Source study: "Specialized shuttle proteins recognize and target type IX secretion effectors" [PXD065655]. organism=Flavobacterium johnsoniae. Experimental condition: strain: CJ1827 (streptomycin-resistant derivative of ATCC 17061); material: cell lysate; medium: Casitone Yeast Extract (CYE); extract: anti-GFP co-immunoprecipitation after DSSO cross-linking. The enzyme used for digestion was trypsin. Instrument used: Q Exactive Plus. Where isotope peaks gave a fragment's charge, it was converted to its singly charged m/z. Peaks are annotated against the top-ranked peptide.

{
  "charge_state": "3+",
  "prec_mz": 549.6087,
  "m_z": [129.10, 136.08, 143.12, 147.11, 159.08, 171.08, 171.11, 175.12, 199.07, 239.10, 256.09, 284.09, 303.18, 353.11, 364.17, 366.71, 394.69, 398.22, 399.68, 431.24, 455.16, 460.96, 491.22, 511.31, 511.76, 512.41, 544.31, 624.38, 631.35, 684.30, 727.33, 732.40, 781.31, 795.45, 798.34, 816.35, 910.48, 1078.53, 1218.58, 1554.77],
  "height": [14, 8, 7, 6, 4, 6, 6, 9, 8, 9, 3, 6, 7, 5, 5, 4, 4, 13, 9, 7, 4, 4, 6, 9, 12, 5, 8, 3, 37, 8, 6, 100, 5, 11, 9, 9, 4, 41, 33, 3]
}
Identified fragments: 732.40 [y6]; 631.35 [y5]; 175.12 [y1]; 816.35 [b7]; 399.68 [b7-18^2+]; 798.34 [b7-18]; 544.31 [y4]; 199.07 [b2-18]; 684.30 [b6-18]; 303.18 [y2]; 431.24 [y3]; 366.71 [y6^2+]
Candidate peptides:
* ESEKNNNVTSIQQR	confident
Chemical formula: C65H111N23O27 | Monoisotopic mass: 1645.8020 Da | Precursor error: +1.4 ppm | Matched intensity: 47% | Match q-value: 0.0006 | Protein match: LysM domain-containing protein (SAMN05444388_105125, A0A1M5NU33) | Organism: Flavobacterium johnsoniae | Order not shown by the fragments: E1-N7